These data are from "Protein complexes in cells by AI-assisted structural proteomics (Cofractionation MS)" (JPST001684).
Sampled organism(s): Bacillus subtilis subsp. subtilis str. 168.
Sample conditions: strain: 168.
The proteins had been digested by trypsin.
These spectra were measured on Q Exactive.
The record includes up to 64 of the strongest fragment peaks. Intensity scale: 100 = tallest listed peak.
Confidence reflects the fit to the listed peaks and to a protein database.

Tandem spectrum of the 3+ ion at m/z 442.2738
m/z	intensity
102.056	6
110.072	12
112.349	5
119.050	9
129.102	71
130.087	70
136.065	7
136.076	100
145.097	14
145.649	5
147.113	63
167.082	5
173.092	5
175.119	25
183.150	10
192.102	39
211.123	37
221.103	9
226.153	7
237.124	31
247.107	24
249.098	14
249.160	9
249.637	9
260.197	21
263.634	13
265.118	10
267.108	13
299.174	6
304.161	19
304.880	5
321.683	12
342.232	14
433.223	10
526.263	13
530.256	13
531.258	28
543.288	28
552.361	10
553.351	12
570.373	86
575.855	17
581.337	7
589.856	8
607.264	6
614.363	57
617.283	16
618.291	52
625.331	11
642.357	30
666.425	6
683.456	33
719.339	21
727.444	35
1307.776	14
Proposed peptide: KREEVIGRPIK (prob. 99%)
Modifications: none
Monoisotopic mass: 1323.7987 Da
Precursor error: +0.7 ppm
Share of listed intensity explained: 46%
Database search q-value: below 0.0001
Species: Bacillus subtilis
Precursor neutral mass: 1323.800 Da
Peak identities: 147.113: y1, 260.197: y2, 570.373: y5, 683.456: y6, 342.232: y6 2+, 543.288: b4, 642.357: b5, 321.683: b5 2+, 589.856: b10 2+, 129.102: y1-H2O, 130.087: y1-NH3, 553.351: y5-NH3, 666.425: y6-NH3, 526.263: b4-NH3, 263.634: b4-NH3 2+, 625.331: b5-NH3, 581.337: b10-NH3 2+, 614.363: a5, 102.056: immonium E